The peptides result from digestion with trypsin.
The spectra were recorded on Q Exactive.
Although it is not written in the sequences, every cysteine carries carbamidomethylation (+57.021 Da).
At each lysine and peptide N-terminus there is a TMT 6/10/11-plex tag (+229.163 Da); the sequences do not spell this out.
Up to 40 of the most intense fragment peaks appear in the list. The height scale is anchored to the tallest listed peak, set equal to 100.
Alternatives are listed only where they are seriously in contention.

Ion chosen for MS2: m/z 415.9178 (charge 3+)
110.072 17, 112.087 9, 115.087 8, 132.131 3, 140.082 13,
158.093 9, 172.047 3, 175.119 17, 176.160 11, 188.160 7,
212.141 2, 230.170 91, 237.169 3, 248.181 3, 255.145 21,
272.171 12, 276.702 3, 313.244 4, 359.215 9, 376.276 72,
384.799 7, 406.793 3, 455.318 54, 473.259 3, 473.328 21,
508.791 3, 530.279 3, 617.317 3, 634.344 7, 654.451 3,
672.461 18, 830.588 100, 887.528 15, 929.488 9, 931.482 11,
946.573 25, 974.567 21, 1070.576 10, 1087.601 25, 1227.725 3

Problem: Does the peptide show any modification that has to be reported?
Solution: No, none to report.

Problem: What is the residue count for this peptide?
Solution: Peptide length = 7 residues.

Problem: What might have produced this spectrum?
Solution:
- ENGSKPR (high, 90%)

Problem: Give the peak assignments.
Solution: 175.119 (y1) | 272.171 (y2) | 887.528 (y6) | 359.215 (b1) | 473.259 (b2) | 530.279 (b3) | 617.317 (b4) | 974.567 (b5) | 158.093 (y1-NH3) | 255.145 (y2-NH3) | 946.573 (a5) | 112.087 (immonium R-NH3) | 230.170 (intact tag)

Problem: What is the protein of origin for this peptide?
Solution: Low-density lipoprotein receptor (LDLR, P01130), residues 514 to 520.

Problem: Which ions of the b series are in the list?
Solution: b1, b2, b3, b4 and b5.

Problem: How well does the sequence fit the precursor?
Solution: Theoretical m/z = 415.9154, thus error = +5.8 ppm.